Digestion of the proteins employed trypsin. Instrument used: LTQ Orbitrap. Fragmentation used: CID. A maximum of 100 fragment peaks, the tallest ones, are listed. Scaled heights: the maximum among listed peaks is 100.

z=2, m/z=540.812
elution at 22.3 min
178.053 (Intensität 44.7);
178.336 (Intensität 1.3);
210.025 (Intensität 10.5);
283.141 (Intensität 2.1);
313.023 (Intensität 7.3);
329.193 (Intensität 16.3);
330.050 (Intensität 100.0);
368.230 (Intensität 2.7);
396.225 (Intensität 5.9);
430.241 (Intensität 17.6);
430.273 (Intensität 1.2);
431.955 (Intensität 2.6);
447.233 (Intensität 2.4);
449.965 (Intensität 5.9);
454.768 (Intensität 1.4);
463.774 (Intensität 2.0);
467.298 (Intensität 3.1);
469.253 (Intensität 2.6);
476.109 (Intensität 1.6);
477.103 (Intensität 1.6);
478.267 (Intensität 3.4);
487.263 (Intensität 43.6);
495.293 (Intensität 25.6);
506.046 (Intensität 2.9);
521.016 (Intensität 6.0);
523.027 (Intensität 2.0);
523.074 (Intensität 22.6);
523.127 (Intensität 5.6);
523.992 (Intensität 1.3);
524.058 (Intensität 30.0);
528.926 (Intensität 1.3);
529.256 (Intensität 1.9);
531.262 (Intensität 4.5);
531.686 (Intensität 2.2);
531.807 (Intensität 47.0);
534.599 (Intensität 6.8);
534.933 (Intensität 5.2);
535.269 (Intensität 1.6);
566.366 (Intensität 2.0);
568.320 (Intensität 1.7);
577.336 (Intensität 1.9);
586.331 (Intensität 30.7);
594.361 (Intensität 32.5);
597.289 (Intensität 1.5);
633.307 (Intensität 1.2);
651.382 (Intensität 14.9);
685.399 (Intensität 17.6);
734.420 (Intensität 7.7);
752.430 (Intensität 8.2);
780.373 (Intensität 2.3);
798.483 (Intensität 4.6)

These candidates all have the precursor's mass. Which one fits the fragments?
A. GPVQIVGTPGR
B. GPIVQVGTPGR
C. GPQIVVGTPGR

C: GPQIVVGTPGR.

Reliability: secure
Peak identities:
283.141  b3+
329.193  y3+
368.230  a4+
396.225  b4+
430.241  y4+
454.768  y9-H2O++
463.774  y9++
467.298  a5+
469.253  y5-H2O+
478.267  b5-NH3+
487.263  y5+
495.293  b5+
531.807  prec-H2O++
566.366  a6+
568.320  y6-H2O+
577.336  b6-NH3+
586.331  y6+
594.361  b6+
651.382  b7+
685.399  y7+
734.420  b8-H2O+
752.430  b8+
798.483  y8+